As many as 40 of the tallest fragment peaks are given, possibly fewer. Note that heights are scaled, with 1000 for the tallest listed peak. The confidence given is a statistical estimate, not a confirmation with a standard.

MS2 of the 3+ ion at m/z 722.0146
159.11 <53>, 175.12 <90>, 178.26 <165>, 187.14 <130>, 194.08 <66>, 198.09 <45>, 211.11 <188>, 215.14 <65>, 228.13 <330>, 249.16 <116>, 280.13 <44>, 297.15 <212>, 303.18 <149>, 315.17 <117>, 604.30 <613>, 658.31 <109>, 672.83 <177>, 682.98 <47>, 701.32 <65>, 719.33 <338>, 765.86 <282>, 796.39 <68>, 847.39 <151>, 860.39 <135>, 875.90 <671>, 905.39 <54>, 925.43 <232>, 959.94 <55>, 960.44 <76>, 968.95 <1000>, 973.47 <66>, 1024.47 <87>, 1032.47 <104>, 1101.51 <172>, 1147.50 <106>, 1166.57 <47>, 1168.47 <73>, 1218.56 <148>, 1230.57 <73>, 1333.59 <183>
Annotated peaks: 968.95: y19^2+ | 875.90: y17^2+ | 604.30: y6 | 719.33: y7 | 228.13: b2 | 765.86: y15^2+ | 925.43: y18^2+ | 297.15: b3-H2O | 211.11: b2-NH3 | 672.83: y13^2+ | 1101.51: y11 | 847.39: y16^2+ | 303.18: y3 | 315.17: b3 | 175.12: y1 | 1024.47: y20-NH3^2+ | 960.44: y19-NH3^2+ | 701.32: y7-H2O | 959.94: y19-H2O^2+ | 905.39: y9
Peptide: VQSVGYGESRPVADN(deam)ATEAGR (0.99)
Modifications: deamidation on N15 | Error: +1.3 ppm | Bond coverage: 12 of 20 | Observed mass: 2163.022 Da

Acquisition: The digest was prepared with trypsin. Spectra were recorded on Orbitrap Fusion Lumos using HCD fragmentation.